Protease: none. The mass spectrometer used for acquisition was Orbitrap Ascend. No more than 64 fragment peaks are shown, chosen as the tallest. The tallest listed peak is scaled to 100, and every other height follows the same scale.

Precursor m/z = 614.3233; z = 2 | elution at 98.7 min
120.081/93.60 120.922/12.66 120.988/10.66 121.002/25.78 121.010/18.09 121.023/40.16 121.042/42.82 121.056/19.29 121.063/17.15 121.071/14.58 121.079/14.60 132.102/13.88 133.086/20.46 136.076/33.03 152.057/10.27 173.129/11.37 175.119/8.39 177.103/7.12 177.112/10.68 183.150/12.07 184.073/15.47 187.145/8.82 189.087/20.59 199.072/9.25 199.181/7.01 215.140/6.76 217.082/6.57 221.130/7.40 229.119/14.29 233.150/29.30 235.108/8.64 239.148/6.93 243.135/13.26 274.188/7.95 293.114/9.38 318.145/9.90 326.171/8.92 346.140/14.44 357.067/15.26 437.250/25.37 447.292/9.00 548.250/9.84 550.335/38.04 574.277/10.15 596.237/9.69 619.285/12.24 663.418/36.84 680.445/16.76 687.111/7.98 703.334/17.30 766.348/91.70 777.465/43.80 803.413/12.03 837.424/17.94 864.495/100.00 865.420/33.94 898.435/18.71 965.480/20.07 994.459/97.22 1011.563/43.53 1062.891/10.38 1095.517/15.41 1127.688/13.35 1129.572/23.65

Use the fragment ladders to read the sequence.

Precursor m/z 614.3233 at 2+ works out to 1226.632 Da neutral mass.

y-ion series, C-terminus onward, starting at 19.018 (water plus a proton):
y1 175.119: +156.101 = R
y2 274.188: +99.069 = V
y3 437.250: +163.062 = Y
y4 550.335: +113.085 = L/I
y5 663.418: +113.083 = L/I
y6 777.465: +114.047 = N
y7 864.495: +87.030 = S
y8 1011.563: +147.068 = F
Beyond the last y ion, up to the whole peptide (MH+): 216.08 = a gap, perhaps C + L/I, or D + T, or E + S

From these steps alone: [gap 216.08]FSNLLYVR. Any L could be I.

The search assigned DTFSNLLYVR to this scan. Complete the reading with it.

216.08 = DT (calculated 216.075)
Whole peptide: calculated 1226.630 Da, measured 1226.632.

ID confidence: very high, 99%
Assigned peaks: 175.119 y(1) | 274.188 y(2) | 437.250 y(3) | 550.335 y(4) | 663.418 y(5) | 777.465 y(6) | 864.495 y(7) | 1011.563 y(8) | 217.082 b(2) | 199.072 b(2)-H2O | 346.140 b(3)-H2O | 189.087 a(2) | 120.081 immonium F | 136.076 immonium Y